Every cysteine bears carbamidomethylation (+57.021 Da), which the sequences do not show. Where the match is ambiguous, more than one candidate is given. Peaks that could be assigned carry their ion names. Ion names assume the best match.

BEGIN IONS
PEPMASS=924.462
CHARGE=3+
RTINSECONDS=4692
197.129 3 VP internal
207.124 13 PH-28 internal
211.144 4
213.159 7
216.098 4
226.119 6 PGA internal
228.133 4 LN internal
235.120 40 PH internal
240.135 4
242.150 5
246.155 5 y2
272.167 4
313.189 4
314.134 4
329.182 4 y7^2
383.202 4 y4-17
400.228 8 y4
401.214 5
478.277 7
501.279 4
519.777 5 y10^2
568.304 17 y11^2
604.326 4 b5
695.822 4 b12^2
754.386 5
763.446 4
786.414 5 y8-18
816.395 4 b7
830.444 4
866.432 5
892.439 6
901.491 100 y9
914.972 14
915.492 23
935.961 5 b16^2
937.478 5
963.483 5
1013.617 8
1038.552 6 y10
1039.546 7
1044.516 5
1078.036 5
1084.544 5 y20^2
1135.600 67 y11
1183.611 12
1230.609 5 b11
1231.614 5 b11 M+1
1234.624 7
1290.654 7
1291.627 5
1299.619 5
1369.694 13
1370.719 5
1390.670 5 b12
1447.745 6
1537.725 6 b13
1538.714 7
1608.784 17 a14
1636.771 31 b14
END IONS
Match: GYLNRPDLTAECFVPHPFSAVPGAR
How sure: 90%
Competing matches: none
Modified residues: only the fixed ones | Formula: C125H187N35O35S | Intensity explained: 64% | Cleavages seen: 11 of 24 | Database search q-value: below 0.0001 | Protein: Non-ribosomal peptide synthetase/polyketide synthase (MXAN_3779, Q1D5W2) | Organism: Myxococcus xanthus | Measured neutral mass: 2770.364 Da | Residues whose order the peaks leave open: G1-R5, P6-D7, L8-E11, P17-F18, S19-V21, P22-G23, A24-R25

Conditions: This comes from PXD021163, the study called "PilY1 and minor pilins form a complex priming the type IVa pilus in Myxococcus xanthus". Species of origin: Myxococcus xanthus DK 1622. Recorded for this sample: strain: DK1622 derivative. The digest was prepared with trypsin. The measurements were made on Q Exactive.